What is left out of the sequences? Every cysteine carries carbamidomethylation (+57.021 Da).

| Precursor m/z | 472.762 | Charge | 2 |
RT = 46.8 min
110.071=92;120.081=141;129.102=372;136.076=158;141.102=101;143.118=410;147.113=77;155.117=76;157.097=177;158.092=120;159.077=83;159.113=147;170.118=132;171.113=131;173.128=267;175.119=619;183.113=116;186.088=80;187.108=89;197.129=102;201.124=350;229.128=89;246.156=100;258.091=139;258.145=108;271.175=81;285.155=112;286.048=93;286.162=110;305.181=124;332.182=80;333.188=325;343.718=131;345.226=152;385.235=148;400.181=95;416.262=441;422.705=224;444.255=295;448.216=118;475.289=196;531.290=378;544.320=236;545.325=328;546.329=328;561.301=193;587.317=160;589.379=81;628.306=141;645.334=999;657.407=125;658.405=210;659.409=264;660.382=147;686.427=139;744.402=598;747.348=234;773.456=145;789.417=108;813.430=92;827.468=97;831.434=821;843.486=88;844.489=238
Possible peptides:
- LSVNDAVAR [99%]
Modifications: none | Chemical formula: C39H69N13O14 | Intensity explained: 47% | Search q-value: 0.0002 | Protein: HTH-type transcriptional repressor Rv3405c (Rv3405c, P9WMC3) | Residues: 175-183 | Protein's organism: Mycobacterium tuberculosis | Precursor neutral mass: 943.509 Da | Order taken from the database: none
Identified fragments: 143.118 (int(AV-CO)); 158.092 (y1-NH3); 159.113 (int(SV-CO)); 171.113 (int(AV)); 173.128 (a2); 175.119 (y1); 183.113 (b2-H2O); 187.108 (int(SV)); 201.124 (b2); 229.128 (y2-NH3); 246.156 (y2); 345.226 (y3); 400.181 (int(VNDA)); 416.262 (y4); 531.290 (y5); 628.306 (y6-NH3); 645.334 (y6); 744.402 (y7); 813.430 (y8-H2O); 831.434 (y8)
Probably mixed in: GVEVIDTGR/2 at m/z 473.26, with 157.097 (b2); 333.188 (y3); 448.216 (y4); 561.301 (y5); 789.417 (y7)

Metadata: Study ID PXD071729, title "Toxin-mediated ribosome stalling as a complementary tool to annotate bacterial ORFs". The sample material stems from Mycobacterium tuberculosis H37Rv. Proteolysis was carried out with trypsin. What were the spectra measured on? Orbitrap Eclipse.